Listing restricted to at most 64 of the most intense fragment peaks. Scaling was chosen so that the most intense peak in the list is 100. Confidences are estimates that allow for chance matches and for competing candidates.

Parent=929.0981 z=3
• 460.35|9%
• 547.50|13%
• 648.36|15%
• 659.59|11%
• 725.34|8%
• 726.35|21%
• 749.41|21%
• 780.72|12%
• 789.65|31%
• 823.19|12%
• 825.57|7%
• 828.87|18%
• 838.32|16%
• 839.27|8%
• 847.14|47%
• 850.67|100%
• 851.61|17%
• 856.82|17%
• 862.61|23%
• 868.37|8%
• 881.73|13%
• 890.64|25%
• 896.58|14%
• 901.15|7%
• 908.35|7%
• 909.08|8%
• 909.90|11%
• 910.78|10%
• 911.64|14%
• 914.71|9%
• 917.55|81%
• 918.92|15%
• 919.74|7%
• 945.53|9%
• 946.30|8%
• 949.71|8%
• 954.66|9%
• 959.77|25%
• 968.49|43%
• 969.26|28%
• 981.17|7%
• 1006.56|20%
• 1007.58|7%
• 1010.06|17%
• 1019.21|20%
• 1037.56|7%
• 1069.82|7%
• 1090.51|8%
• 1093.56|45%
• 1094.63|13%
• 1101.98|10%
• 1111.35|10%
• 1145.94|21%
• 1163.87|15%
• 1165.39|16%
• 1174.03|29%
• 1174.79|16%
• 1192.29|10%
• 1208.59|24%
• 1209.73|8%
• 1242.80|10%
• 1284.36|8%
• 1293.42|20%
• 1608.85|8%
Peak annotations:
  460.35 y4
  648.36 y6 +TS
  749.41 y7 +T
  850.67 y8 +T
  1006.56 y10 +GV
  1093.56 y11 +S
  1208.59 y12 +D
  1608.85 y16
  945.53 y19^2+ +GHS
  981.17 y20^2+ +A
  1037.56 y21^2+ +L
  1101.98 y22^2+ +E
  1145.94 y23^2+ +S
  1174.03 y24^2+ +G
  1242.80 y25^2+ +H
  828.87 y25^3+
  1293.42 y26^2+ +T
  862.61 y26^3+
  825.57 b8
  896.58 b9 +A
  1090.51 b11 +GH
  725.34 b15^2+
  789.65 b16^2+ +Q
  847.14 b17^2+ +D
  890.64 b18^2+ +S
  918.92 b19^2+ +G
  968.49 b20^2+ +V
  1019.21 b21^2+ +T
  1069.82 b22^2+ +T
  1163.87 b24^2+ +TS
  1192.29 b25^2+ +G
  1284.36 y26-H2O^2+
  659.59 b14-H2O^2+
  909.90 b19-H2O^2+
  1010.06 b21-H2O^2+
  547.50 y11^2+ or y5
  851.61 y8 isotope
  1007.58 y10 isotope
  1094.63 y11 isotope
  1209.73 y12 isotope
Candidate: TVTHGSELAGHSSANQDSGVTTTSGPMR
Posterior probability: 0.99
PTMs: none | Error: -0.3 ppm | Share of listed intensity explained: 67% | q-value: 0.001 | Protein match: CD44 antigen (Cd44, P15379) | Position in protein: 652-679 | Species: Mus musculus | Neutral mass: 2784.272 Da

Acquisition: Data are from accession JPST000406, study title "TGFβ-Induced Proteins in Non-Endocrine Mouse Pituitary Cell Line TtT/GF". Sample organism: Mus musculus. Sample conditions: strain: TtT/GF; material: cultured cells; silac mix: vehicle (light) and SB431542 TGFβ receptor I inhibitor (heavy); fraction: fraction 24. Proteolysis was carried out with trypsin. Recorded on LTQ Orbitrap. The fragment scans are low resolution (about ±0.5 m/z).